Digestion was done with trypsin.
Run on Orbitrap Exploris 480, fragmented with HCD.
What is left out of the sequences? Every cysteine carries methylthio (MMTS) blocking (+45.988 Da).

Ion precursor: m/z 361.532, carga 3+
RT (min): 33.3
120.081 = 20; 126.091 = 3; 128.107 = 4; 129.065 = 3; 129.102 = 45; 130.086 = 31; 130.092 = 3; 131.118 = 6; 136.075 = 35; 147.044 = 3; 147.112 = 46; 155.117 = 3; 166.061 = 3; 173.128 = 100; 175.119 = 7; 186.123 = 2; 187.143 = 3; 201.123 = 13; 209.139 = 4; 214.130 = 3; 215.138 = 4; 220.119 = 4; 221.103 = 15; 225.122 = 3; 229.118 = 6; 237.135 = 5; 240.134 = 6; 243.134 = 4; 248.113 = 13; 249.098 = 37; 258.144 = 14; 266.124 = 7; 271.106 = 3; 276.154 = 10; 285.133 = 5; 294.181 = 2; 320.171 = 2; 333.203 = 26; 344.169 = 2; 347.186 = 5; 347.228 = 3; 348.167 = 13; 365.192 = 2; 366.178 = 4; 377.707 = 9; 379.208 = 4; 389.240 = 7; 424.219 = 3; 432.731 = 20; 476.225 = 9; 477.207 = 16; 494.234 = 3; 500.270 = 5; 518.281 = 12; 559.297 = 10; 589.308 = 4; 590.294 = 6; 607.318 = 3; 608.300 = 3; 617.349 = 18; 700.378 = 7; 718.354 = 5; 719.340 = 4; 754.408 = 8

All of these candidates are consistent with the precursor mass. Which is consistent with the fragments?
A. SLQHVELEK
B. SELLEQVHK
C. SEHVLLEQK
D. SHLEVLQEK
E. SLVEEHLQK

SLQHVELEK, listed as A. b and y ions matched: 8 for A, 1 for B, 1 for C, 2 for D and 3 for E.

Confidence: 99%
Peak assignments: 129.102 = y1-H2O, 130.086 = y1-NH3, 147.112 = y1, 173.128 = a2, 201.123 = b2, 209.139 = int HV-CO, 215.138 = int EL-CO, 225.122 = int EL-H2O, 229.118 = int VE, 237.135 = int HV, 243.134 = int EL, 258.144 = y2-H2O, 266.124 = int QH, 276.154 = y2, 348.167 = int HVE-H2O, 365.192 = int QHV, 366.178 = int HVE, 377.707 = y6 2+, 379.208 = int LQH, 389.240 = y3, 432.731 = y7-H2O 2+, 494.234 = int QHVE, 500.270 = y4-H2O, 518.281 = y4, 617.349 = y5, 754.408 = y6